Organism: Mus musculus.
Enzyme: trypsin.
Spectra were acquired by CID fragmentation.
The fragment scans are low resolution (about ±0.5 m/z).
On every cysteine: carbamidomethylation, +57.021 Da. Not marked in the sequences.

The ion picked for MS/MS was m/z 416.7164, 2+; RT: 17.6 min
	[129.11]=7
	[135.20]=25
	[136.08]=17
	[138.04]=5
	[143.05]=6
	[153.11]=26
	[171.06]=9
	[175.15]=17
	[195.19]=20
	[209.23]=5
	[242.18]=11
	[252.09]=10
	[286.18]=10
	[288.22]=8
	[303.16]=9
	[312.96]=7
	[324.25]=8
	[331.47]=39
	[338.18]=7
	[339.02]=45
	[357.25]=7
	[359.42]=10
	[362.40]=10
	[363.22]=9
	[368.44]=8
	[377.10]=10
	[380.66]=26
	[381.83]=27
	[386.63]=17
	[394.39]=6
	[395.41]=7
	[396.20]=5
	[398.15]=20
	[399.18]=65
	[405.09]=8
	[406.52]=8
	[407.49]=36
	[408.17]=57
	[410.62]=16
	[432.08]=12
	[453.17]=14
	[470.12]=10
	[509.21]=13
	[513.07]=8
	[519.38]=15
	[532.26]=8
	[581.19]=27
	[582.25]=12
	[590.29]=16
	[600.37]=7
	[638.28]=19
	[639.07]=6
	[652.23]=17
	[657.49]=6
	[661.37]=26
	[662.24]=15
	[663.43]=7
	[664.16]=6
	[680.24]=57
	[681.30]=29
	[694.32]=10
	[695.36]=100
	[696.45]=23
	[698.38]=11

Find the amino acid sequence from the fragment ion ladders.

The precursor appears at m/z 416.7164 with charge 2+; its neutral mass is 831.418 Da.

y ions read from the C-terminal end; the starting point is water plus a proton (19.018):
y(n) 153.11: +134.09 = an unassigned stretch
y(n) 252.09: +98.98 = V
y(n) 509.21: +257.12 = a gap consistent with A + W, or C(+57.02) + P, or E + K/Q, or R + T
y(n) 638.28: +129.07 = E
y(n) 695.36: +57.08 = G
From: last y ion; to: whole peptide (MH+); difference: 137.07 = H

Beginning at a proton (1.007), read the b ions from the N-terminus:
b2 195.19: +194.18 = a gap consistent with G + H, or P + P
b3 324.25: +129.06 = E
b4 453.17: +128.92 = E
b5 581.19: +128.02 = K/Q
b6 680.24: +99.05 = V
From: last b ion; to: whole peptide (MH+ - H2O); difference: 134.17 = an unassigned stretch

Putting the steps together: HGEE(K/Q)V<gap 134.09>. This is not a full sequence.

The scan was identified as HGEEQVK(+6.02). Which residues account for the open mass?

Gap 134.09 -> K(+6.02) (134.115)
Whole peptide: calculated 831.418 Da, measured 831.418.

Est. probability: 99%
Annotation: y6 (695.36); b6 (680.24); p-H2O++ (408.17); b6 iso1 (681.30); b5 (581.19); y1 (153.11); y6 iso1 (696.45); b2 (195.19); y5 (638.28); b4 (453.17); y4 (509.21); b5 iso1 (582.25); y2 (252.09); b3 (324.25)